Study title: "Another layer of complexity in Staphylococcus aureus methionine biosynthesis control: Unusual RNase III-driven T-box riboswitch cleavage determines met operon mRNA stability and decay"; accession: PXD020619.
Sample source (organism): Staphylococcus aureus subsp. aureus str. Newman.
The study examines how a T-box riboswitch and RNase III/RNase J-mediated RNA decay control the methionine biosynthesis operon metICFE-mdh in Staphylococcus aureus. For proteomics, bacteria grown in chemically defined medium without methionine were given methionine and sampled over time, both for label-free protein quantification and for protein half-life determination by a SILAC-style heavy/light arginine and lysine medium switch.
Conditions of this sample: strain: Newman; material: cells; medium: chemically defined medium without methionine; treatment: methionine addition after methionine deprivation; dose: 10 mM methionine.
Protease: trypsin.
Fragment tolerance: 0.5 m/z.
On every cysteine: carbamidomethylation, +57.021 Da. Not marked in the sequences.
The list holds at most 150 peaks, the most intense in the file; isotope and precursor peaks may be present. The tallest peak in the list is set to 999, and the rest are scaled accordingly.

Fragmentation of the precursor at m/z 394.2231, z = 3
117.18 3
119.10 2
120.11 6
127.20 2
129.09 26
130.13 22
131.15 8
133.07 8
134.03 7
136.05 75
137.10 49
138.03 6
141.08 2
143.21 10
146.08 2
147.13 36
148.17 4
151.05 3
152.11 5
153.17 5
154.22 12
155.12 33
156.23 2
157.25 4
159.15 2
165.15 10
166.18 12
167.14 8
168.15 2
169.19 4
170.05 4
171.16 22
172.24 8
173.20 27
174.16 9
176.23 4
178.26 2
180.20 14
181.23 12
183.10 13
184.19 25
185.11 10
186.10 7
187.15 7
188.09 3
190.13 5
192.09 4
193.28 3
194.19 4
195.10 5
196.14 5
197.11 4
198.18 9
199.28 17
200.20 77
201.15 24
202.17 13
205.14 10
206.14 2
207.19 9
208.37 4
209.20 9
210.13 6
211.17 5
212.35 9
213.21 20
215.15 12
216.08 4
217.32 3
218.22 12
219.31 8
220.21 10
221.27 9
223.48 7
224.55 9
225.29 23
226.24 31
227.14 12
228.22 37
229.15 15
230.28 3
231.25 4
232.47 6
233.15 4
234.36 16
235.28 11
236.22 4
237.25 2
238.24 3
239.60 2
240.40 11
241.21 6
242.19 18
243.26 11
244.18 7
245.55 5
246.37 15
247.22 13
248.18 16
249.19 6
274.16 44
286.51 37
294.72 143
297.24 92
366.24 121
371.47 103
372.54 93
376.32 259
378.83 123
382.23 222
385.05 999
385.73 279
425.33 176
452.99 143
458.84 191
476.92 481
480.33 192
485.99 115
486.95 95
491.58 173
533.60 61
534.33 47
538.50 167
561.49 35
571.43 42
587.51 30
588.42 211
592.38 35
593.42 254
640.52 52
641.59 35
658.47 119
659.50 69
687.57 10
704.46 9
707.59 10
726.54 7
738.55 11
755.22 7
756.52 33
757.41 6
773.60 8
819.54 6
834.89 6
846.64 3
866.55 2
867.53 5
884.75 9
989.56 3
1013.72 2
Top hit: K(+8.01)VDELYQAAK(+8.01)
Probability correct: 99%
Competing matches: none found
Modifications: a heavy SILAC label on K1 and a heavy SILAC label on K10
Chemical formula: C40[13C]12H85N9[15N]4O17
Calculated mass: 1179.6470 Da
Backbone bonds with an ion: 6 of 9
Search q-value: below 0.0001
Protein: Superoxide dismutase [Mn/Fe] 2 (sodM, P66830)
Protein positions: 190-199
Organism: Staphylococcus aureus
Neutral mass: 1179.647 Da
Order not shown by the fragments: K1-E4
Peak assignments: 155.12 (y1 +K(+8.01)) | 226.24 (y2 +A) | 297.24 (y3 +A) | 425.33 (y4 +Q) | 213.21 (y4++) | 588.42 (y5 +Y) | 294.72 (y5++) | 480.33 (b4) | 593.42 (b5 +L) | 756.52 (b6 +Y) | 378.83 (b6++) | 136.05 (imm Y) | 757.41 (b6 iso1)